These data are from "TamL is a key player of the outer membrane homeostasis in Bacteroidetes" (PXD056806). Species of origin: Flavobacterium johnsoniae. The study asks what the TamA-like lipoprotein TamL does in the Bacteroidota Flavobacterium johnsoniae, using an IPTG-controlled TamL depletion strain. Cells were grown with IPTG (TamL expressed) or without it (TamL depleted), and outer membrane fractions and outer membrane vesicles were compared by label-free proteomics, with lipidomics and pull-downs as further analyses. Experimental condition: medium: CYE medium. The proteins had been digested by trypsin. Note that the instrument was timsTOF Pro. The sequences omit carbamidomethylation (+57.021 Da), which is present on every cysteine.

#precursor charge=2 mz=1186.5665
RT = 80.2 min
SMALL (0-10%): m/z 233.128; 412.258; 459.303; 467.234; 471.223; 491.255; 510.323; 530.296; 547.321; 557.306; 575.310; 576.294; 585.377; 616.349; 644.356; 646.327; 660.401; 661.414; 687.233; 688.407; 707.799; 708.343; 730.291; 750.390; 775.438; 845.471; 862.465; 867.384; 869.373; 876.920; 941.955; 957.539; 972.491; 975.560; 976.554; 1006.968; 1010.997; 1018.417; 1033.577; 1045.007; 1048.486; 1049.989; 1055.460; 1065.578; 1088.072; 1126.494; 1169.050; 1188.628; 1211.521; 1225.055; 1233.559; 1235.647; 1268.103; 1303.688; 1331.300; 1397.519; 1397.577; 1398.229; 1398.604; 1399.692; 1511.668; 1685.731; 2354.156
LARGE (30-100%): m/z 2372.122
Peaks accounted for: y5 (576.294); y7 +CM (867.384); y10 +SAW (1211.521); y12 +GE (1397.577); y20++ (1048.486); b6 (575.310); b7 +L (688.407); b8 +S (775.438); b9 +S (862.465); b10 +I (975.560); y19-H2O++ (1010.997); b6-H2O (557.306); b10-H2O (957.539); a6 (547.321); precursor (2372.122)
Candidate peptides:
#1 IYGAGLLSSIGESAWCMTDNVK - probable, 90%
Mods: only the fixed ones | Chemical formula: C103H162N26O34S2 | Calculated monoisotopic mass: 2371.1188 Da | Error: -0.2 ppm | Backbone bonds with an ion: 9 of 21 | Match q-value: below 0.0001 | Precursor neutral mass: 2371.118 Da | Residues whose order the peaks leave open: I1-Y2, G3-L6, G11-E12, S13-W15, C16-M17, T18-K22